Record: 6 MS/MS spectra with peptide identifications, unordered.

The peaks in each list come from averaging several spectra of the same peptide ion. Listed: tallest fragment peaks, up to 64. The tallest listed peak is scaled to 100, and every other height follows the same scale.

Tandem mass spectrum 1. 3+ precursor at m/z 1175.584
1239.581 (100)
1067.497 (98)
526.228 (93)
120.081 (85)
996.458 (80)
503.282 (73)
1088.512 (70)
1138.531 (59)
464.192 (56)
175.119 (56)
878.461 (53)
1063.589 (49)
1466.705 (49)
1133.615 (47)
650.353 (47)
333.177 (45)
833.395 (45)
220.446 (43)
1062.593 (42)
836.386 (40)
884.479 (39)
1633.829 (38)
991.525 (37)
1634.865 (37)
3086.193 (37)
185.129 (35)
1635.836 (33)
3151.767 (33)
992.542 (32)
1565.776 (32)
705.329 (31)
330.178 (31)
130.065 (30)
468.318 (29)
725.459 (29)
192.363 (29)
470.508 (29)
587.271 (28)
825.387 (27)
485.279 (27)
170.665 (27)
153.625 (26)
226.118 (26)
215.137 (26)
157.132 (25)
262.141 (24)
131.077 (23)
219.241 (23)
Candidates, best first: {"ALLGLSGIFADDLPQN[Deamidated]ADFVGAVTAAYQQLC[Carbamidomethyl]ER": "90%"}
Modified residues: deamidation on N16 and carbamidomethylation on C31 | Monoisotopic mass: 3523.7293 Da | Explained intensity: 39% | Taxon: Escherichia coli
Explained peaks:
1239.581 (100) (y10)
1067.497 (98) (y8)
526.228 (93) (none)
120.081 (85) (imm. F)
996.458 (80) (y7)
503.282 (73) (none)
1088.512 (70) (none)
1138.531 (59) (y9)
464.192 (56) (y3)
175.119 (56) (y1)
878.461 (53) (none)
1063.589 (49) (none)
1466.705 (49) (y13)
1133.615 (47) (none)
650.353 (47) (none)
333.177 (45) (none)
833.395 (45) (y6)
220.446 (43) (none)
1062.593 (42) (none)
836.386 (40) (none)
884.479 (39) (none)
1633.829 (38) (none)
991.525 (37) (none)
1634.865 (37) (none)
3086.193 (37) (none)
185.129 (35) (b2)
1635.836 (33) (none)
3151.767 (33) (none)
992.542 (32) (none)
1565.776 (32) (y14)
705.329 (31) (y5)
330.178 (31) (none)
130.065 (30) (none)
468.318 (29) (b5)
725.459 (29) (b8)
192.363 (29) (none)
470.508 (29) (none)
587.271 (28) (none)
825.387 (27) (none)
485.279 (27) (none)
170.665 (27) (none)
153.625 (26) (none)
226.118 (26) (none)
215.137 (26) (none)
157.132 (25) (a2)
262.141 (24) (none)
131.077 (23) (none)
219.241 (23) (none)

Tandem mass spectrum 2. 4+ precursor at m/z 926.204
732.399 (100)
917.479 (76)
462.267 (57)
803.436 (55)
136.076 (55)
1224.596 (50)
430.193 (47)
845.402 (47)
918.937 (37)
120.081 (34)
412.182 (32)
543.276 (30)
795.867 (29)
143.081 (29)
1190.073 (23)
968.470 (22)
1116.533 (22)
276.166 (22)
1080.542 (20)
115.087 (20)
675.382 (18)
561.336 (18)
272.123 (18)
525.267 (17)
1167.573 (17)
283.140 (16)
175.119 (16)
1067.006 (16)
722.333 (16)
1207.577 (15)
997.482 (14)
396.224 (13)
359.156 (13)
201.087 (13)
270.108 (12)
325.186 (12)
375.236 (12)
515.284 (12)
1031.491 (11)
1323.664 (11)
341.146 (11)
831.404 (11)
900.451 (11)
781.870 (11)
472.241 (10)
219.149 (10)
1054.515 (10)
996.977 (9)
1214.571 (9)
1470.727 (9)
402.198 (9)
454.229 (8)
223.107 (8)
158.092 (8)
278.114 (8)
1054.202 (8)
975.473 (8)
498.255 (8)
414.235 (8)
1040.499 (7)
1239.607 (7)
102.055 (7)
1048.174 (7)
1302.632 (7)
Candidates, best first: {"AAESALPGSPTHISTDHQGQFVFVGSYNAGNVSVTR": "99%"}
Modified residues: none | Monoisotopic mass: 3700.7870 Da | Explained intensity: 72% | Taxon: Escherichia coli
Explained peaks:
732.399 (100) (y7)
917.479 (76) (y9)
462.267 (57) (y4)
803.436 (55) (y8)
136.076 (55) (imm. Y)
1224.596 (50) (y12)
430.193 (47) (b5)
845.402 (47) (none)
918.937 (37) (none)
120.081 (34) (imm. F)
412.182 (32) (b5-H2O)
543.276 (30) (b6)
795.867 (29) (none)
143.081 (29) (b2)
1190.073 (23) (b23++)
968.470 (22) (none)
1116.533 (22) (b22++)
276.166 (22) (y2)
1080.542 (20) (y10)
115.087 (20) (a2)
675.382 (18) (y6)
561.336 (18) (y5)
272.123 (18) (b3)
525.267 (17) (b6-H2O)
1167.573 (17) (y11)
283.140 (16) (none)
175.119 (16) (y1)
1067.006 (16) (b21++)
722.333 (16) (none)
1207.577 (15) (y12-NH3)
997.482 (14) (none)
396.224 (13) (none)
359.156 (13) (b4)
201.087 (13) (internal-AE)
270.108 (12) (none)
325.186 (12) (none)
375.236 (12) (y3)
515.284 (12) (a6)
1031.491 (11) (none)
1323.664 (11) (y13)
341.146 (11) (b4-H2O)
831.404 (11) (none)
900.451 (11) (y9-NH3)
781.870 (11) (none)
472.241 (10) (none)
219.149 (10) (none)
1054.515 (10) (none)
996.977 (9) (none)
1214.571 (9) (none)
1470.727 (9) (y14)
402.198 (9) (a5)
454.229 (8) (none)
223.107 (8) (none)
158.092 (8) (y1-NH3)
278.114 (8) (internal-YN)
1054.202 (8) (none)
975.473 (8) (none)
498.255 (8) (none)
414.235 (8) (none)
1040.499 (7) (none)
1239.607 (7) (b24++)
102.055 (7) (imm. E)
1048.174 (7) (none)
1302.632 (7) (b26-H2O++)

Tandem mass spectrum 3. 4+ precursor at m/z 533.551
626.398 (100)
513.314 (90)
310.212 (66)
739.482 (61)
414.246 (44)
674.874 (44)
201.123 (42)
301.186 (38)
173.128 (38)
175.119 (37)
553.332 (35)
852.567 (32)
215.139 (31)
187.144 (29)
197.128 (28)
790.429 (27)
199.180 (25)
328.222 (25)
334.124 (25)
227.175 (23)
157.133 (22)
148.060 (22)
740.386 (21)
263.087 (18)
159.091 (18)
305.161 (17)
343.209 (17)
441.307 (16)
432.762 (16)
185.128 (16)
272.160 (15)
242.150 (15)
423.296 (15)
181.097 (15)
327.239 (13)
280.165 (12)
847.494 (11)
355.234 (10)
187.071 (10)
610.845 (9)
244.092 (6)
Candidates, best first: {"ALGIPTVMGADIQPSVLHRR": "90%"}
Modified residues: none | Monoisotopic mass: 2130.1732 Da | Explained intensity: 20% | Taxon: Escherichia coli
Explained peaks:
626.398 (100) (none)
513.314 (90) (none)
310.212 (66) (none)
739.482 (61) (none)
414.246 (44) (none)
674.874 (44) (y12++)
201.123 (42) (none)
301.186 (38) (none)
173.128 (38) (none)
175.119 (37) (y1)
553.332 (35) (b6)
852.567 (32) (none)
215.139 (31) (none)
187.144 (29) (none)
197.128 (28) (none)
790.429 (27) (none)
199.180 (25) (none)
328.222 (25) (none)
334.124 (25) (none)
227.175 (23) (none)
157.133 (22) (a2)
148.060 (22) (none)
740.386 (21) (none)
263.087 (18) (none)
159.091 (18) (none)
305.161 (17) (none)
343.209 (17) (none)
441.307 (16) (none)
432.762 (16) (y7++)
185.128 (16) (b2)
272.160 (15) (none)
242.150 (15) (b3)
423.296 (15) (none)
181.097 (15) (none)
327.239 (13) (a4)
280.165 (12) (none)
847.494 (11) (y7-NH3)
355.234 (10) (b4)
187.071 (10) (none)
610.845 (9) (y10++)
244.092 (6) (internal-GAD)

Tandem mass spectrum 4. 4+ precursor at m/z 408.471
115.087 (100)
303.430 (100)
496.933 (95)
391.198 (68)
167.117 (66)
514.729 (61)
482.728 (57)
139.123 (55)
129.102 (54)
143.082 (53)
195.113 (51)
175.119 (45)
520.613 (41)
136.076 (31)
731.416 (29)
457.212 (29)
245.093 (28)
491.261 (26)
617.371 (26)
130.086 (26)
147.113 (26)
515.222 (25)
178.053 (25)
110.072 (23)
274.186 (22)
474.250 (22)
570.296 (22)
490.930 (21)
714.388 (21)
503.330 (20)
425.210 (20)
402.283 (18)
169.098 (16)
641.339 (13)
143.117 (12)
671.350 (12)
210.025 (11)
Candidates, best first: {"AAADRLNTSNNTKVR": "99%"}
Modified residues: none | Monoisotopic mass: 1629.8547 Da | Explained intensity: 34% | Taxon: Escherichia coli
Explained peaks:
115.087 (100) (a2)
303.430 (100) (none)
496.933 (95) (y13+++)
391.198 (68) (none)
167.117 (66) (none)
514.729 (61) (none)
482.728 (57) (none)
139.123 (55) (none)
129.102 (54) (none)
143.082 (53) (b2)
195.113 (51) (none)
175.119 (45) (y1)
520.613 (41) (y14+++)
136.076 (31) (none)
731.416 (29) (y6)
457.212 (29) (none)
245.093 (28) (none)
491.261 (26) (none)
617.371 (26) (y5)
130.086 (26) (none)
147.113 (26) (none)
515.222 (25) (none)
178.053 (25) (none)
110.072 (23) (none)
274.186 (22) (y2)
474.250 (22) (none)
570.296 (22) (none)
490.930 (21) (none)
714.388 (21) (y6-NH3)
503.330 (20) (y4)
425.210 (20) (none)
402.283 (18) (y3)
169.098 (16) (none)
641.339 (13) (none)
143.117 (12) (none)
671.350 (12) (none)
210.025 (11) (none)

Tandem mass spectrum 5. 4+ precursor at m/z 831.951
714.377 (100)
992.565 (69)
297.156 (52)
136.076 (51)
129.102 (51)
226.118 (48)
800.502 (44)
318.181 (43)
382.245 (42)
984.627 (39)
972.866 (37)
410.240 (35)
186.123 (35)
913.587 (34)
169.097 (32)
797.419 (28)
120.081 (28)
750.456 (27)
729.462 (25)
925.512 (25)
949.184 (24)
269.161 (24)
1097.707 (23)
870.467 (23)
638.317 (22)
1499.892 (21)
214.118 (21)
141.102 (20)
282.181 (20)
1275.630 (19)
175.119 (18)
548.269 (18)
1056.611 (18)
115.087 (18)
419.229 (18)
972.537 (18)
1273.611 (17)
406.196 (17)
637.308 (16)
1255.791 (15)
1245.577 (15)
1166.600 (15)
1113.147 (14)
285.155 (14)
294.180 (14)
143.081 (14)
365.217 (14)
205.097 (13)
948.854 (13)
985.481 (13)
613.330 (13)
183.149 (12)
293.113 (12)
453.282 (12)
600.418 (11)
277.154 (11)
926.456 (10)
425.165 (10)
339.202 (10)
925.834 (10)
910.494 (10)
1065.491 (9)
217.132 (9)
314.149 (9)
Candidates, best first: {"AGPALAAGC[Carbamidomethyl]TMVLKPASQTPFSALALAELAIRAG": "90%"}
Modified residues: carbamidomethylation on C9 | Monoisotopic mass: 3323.7734 Da | Explained intensity: 47% | Taxon: Escherichia coli
Explained peaks:
714.377 (100) (none)
992.565 (69) (y20++)
297.156 (52) (b4)
136.076 (51) (none)
129.102 (51) (none)
226.118 (48) (b3)
800.502 (44) (y8)
318.181 (43) (none)
382.245 (42) (a5)
984.627 (39) (y10)
972.866 (37) (y29+++ iso1)
410.240 (35) (b5)
186.123 (35) (none)
913.587 (34) (y9)
169.097 (32) (none)
797.419 (28) (none)
120.081 (28) (imm. F)
750.456 (27) (y15++)
729.462 (25) (y7)
925.512 (25) (none)
949.184 (24) (y28+++ iso1)
269.161 (24) (a4)
1097.707 (23) (y11)
870.467 (23) (none)
638.317 (22) (none)
1499.892 (21) (y15)
214.118 (21) (none)
141.102 (20) (none)
282.181 (20) (internal-PAL)
1275.630 (19) (none)
175.119 (18) (none)
548.269 (18) (none)
1056.611 (18) (y21++)
115.087 (18) (none)
419.229 (18) (internal-FSAL)
972.537 (18) (y29+++)
1273.611 (17) (none)
406.196 (17) (none)
637.308 (16) (none)
1255.791 (15) (y13)
1245.577 (15) (none)
1166.600 (15) (none)
1113.147 (14) (y22++)
285.155 (14) (none)
294.180 (14) (none)
143.081 (14) (none)
365.217 (14) (y7++)
205.097 (13) (none)
948.854 (13) (y28+++)
985.481 (13) (none)
613.330 (13) (none)
183.149 (12) (none)
293.113 (12) (none)
453.282 (12) (none)
600.418 (11) (none)
277.154 (11) (none)
926.456 (10) (none)
425.165 (10) (none)
339.202 (10) (internal-GPAL)
925.834 (10) (none)
910.494 (10) (none)
1065.491 (9) (none)
217.132 (9) (none)
314.149 (9) (none)

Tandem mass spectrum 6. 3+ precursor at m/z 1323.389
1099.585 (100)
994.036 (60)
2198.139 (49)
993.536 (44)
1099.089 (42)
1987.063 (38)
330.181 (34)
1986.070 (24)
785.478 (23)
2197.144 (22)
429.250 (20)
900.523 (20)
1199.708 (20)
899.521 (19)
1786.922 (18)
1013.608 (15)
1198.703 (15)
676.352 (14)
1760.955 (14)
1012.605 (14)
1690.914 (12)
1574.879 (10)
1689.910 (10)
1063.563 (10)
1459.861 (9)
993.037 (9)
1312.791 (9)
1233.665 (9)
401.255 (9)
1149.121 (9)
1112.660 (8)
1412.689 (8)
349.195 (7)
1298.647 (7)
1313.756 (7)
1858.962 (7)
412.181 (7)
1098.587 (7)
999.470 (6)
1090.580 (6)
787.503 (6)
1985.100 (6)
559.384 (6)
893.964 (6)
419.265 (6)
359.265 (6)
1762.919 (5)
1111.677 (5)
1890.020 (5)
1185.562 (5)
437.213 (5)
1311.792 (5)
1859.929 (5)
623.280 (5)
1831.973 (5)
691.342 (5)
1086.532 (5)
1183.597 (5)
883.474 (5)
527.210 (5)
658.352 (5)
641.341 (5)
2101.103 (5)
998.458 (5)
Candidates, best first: {"ALPVEIRLYDRLFSVPNPGAADDFLSVINPESLVIK": "90%"}
Modified residues: none | Monoisotopic mass: 3967.1459 Da | Explained intensity: 18% | Taxon: Escherichia coli
Explained peaks:
1099.585 (100) (none)
994.036 (60) (none)
2198.139 (49) (none)
993.536 (44) (none)
1099.089 (42) (none)
1987.063 (38) (none)
330.181 (34) (none)
1986.070 (24) (none)
785.478 (23) (y7)
2197.144 (22) (none)
429.250 (20) (none)
900.523 (20) (y8 iso1)
1199.708 (20) (y11 iso1)
899.521 (19) (y8)
1786.922 (18) (none)
1013.608 (15) (y9 iso1)
1198.703 (15) (y11)
676.352 (14) (none)
1760.955 (14) (none)
1012.605 (14) (y9)
1690.914 (12) (none)
1574.879 (10) (none)
1689.910 (10) (none)
1063.563 (10) (none)
1459.861 (9) (none)
993.037 (9) (y19++)
1312.791 (9) (none)
1233.665 (9) (none)
401.255 (9) (none)
1149.121 (9) (none)
1112.660 (8) (none)
1412.689 (8) (none)
349.195 (7) (none)
1298.647 (7) (none)
1313.756 (7) (none)
1858.962 (7) (none)
412.181 (7) (none)
1098.587 (7) (y21++)
999.470 (6) (none)
1090.580 (6) (none)
787.503 (6) (none)
1985.100 (6) (none)
559.384 (6) (y5)
893.964 (6) (none)
419.265 (6) (none)
359.265 (6) (y3)
1762.919 (5) (none)
1111.677 (5) (y10)
1890.020 (5) (none)
1185.562 (5) (none)
437.213 (5) (none)
1311.792 (5) (y12)
1859.929 (5) (none)
623.280 (5) (none)
1831.973 (5) (none)
691.342 (5) (none)
1086.532 (5) (none)
1183.597 (5) (none)
883.474 (5) (none)
527.210 (5) (none)
658.352 (5) (none)
641.341 (5) (none)
2101.103 (5) (none)
998.458 (5) (none)

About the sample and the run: Taxonomy: Escherichia coli. Fragmentation was carried out by HCD.